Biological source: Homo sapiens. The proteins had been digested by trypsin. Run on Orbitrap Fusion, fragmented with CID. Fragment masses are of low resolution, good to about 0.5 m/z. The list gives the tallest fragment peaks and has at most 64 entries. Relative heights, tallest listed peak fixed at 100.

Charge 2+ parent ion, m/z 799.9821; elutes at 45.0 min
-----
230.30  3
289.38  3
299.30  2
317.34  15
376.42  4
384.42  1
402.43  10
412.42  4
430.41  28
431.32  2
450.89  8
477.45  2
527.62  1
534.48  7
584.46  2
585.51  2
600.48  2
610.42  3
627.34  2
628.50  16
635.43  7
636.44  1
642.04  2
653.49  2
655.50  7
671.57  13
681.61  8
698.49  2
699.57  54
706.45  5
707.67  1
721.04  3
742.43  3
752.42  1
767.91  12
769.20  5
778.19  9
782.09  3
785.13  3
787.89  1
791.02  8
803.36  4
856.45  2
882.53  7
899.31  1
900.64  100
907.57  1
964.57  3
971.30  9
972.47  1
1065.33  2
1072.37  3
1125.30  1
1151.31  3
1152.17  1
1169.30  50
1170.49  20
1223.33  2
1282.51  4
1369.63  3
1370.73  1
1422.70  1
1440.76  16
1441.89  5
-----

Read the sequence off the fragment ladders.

The precursor has m/z 799.9821 and charge 2+, which gives a neutral mass of 1597.950 Da.

With water plus a proton (19.018) as the starting point, the y ladder from the C-terminus reads:
y1 376.42: +357.40 = K(+229.16)
y2 477.45: +101.03 = T
y3 534.48: +57.03 = G
y4 635.43: +100.95 = T
y5 706.45: +71.02 = A
y7 900.64: +194.19 = perhaps G + H, or P + P (order unknown)
From the last y ion up to MH+: 698.32 = a gap of unknown composition

b series, read from the N-terminus, starting from a proton (1.007):
b1 317.34: +316.33 = S with the terminal +229.16
b2 430.41: +113.07 = L/I
b4 628.50: +198.09 = perhaps P + T, or V + V (order unknown)
b5 699.57: +71.07 = A
b? 964.57: +265.00 = perhaps H + Q (order unknown)

Reading, N- to C-terminus: [TMT6plex]-SL[198.09 Da]A[194.19 Da]ATGTK[TMT6plex] (unresolved stretches are given as masses). Mass does not tell L from I, so L stands for either.

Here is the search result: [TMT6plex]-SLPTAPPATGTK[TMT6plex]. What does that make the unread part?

198.09 Da is PT, whose residues add up to 198.100.
194.19 Da is PP, whose residues add up to 194.106.
Whole peptide: calculated 1597.945 Da, measured 1597.950.

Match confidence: 99%
Ion assignments:
m/z 376.42: y1 +K[TMT6plex]
m/z 477.45: y2 +T
m/z 534.48: y3 +G
m/z 635.43: y4 +T
m/z 706.45: y5 +A
m/z 900.64: y7 +PP
m/z 450.89: y7 2+
m/z 317.34: b1 +[TMT6plex]-S
m/z 430.41: b2 +L
m/z 628.50: b4 +PT
m/z 699.57: b5 +A
m/z 964.57: b8 +PPA
m/z 882.53: y7-H2O
m/z 412.42: b2-H2O
m/z 610.42: b4-H2O
m/z 681.61: b5-H2O
m/z 289.38: a1
m/z 402.43: a2
m/z 600.48: a4
m/z 671.57: a5
m/z 791.02: precursor-H2O 2+
m/z 431.32: b2 13C
m/z 636.44: y4 13C